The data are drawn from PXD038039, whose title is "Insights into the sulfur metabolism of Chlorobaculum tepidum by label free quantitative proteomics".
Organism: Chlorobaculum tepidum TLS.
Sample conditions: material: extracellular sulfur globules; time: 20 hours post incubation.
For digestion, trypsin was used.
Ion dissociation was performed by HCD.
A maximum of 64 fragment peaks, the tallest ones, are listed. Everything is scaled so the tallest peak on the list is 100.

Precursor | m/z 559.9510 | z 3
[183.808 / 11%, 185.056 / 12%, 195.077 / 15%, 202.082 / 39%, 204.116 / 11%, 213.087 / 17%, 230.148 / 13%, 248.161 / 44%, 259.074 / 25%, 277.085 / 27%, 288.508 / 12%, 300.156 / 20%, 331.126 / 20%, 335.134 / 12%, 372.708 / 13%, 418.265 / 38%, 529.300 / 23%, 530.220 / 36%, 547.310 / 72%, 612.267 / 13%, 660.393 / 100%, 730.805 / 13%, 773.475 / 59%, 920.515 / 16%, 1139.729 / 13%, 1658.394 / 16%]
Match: SNEQAVEM(ox)ILEGITK - secure, 99%
Mods: oxidation on M8
Error: +1.2 ppm
Bonds covered: 9 of 14
Species: Chlorobaculum tepidum
Neutral mass: 1676.831 Da
Stretches of unproven order: S1-N2, Q4-A5, V6-E7, G12-I13, T14-K15
Assigned peaks: b2-NH3 = 185.06, b2 = 202.08, y2-H2O = 230.15, y2 = 248.16, int. EM(ox)-H2O = 259.07, int. EM(ox) = 277.09, int. AVE = 300.16, b3 = 331.13, y4 = 418.27, y5-H2O = 529.30, b5 = 530.22, y5 = 547.31, b6-NH3 = 612.27, y6 = 660.39, y7 = 773.48, y8 = 920.52